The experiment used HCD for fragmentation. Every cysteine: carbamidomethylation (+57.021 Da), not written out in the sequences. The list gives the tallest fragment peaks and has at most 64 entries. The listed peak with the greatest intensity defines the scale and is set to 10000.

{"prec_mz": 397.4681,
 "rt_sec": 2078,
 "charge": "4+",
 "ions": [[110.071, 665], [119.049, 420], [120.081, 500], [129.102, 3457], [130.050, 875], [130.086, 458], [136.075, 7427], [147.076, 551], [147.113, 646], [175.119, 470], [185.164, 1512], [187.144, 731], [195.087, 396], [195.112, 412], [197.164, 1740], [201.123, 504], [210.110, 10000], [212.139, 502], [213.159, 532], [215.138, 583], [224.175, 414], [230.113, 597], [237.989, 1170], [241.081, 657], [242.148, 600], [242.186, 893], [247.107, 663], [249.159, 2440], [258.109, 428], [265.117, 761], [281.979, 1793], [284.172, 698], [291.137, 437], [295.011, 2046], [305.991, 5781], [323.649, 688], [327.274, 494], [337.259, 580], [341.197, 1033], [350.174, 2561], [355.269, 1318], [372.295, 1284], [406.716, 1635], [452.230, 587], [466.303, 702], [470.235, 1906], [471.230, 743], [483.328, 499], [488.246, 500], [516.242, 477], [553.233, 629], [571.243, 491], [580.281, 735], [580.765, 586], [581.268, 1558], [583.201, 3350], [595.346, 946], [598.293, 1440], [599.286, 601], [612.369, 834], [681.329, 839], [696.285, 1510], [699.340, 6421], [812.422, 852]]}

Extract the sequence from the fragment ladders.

Charge 4+ and m/z 397.4681 put the neutral mass of the precursor at 1585.843 Da.

From a start of water plus a proton (19.018), the y ions read from the C-terminal end:
y1 147.113: +128.095 = K
y2 284.172: +137.059 = H
y? 470.235: +186.063 = a gap that may be W, or A + D, or E + G (this step gives no order)
y? 598.293: +128.058 = Q
y? 699.340: +101.047 = T
y? 812.422: +113.082 = L/I
Last y -> MH+ (whole peptide): 774.43 = a gap, left open

With a proton (1.007) as the starting point, the b ladder from the N-terminus reads:
b2 242.186: +241.179 = a gap that may be K + L/I (this step gives no order)
b3 355.269: +113.083 = L/I
b4 483.328: +128.059 = Q
b5 612.369: +129.041 = E

Across the two ladders, b 612.369 to the complement of y 812.422: 163.07 = Y

That gives {241.179}LQEYLTQ{186.063}HK; these steps do not settle the rest. L stands for leucine or isoleucine, which have the same mass.

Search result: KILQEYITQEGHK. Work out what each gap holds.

241.179 Da is KI, whose residues add up to 241.179.
186.063 Da is EG, whose residues add up to 186.064.
Whole peptide: calculated 1585.846 Da, measured 1585.843.

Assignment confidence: secure
Peaks accounted for:
* 147.113 = y1 +K
* 284.172 = y2 +H
* 470.235 = y4 +EG
* 598.293 = y5 +Q
* 699.340 = y6 +T
* 350.174 = y6^2
* 812.422 = y7 +I
* 406.716 = y7^2
* 488.246 = y8^2 +Y
* 242.186 = b2 +KI
* 355.269 = b3 +L
* 483.328 = b4 +Q
* 612.369 = b5 +E
* 129.102 = y1-18
* 130.086 = y1-17
* 580.281 = y5-18
* 581.268 = y5-17
* 291.137 = y5-17^2
* 681.329 = y6-18
* 224.175 = b2-18
* 337.259 = b3-18
* 466.303 = b4-17
* 595.346 = b5-17
* 327.274 = a3
* 187.144 = int(IT-28)
* 195.087 = int(GH)
* 215.138 = int(IT)
* 230.113 = int(TQ)
* 242.148 = int(LQ)
* 258.109 = int(QE)
* 110.071 = imm(H)
* 136.075 = imm(Y)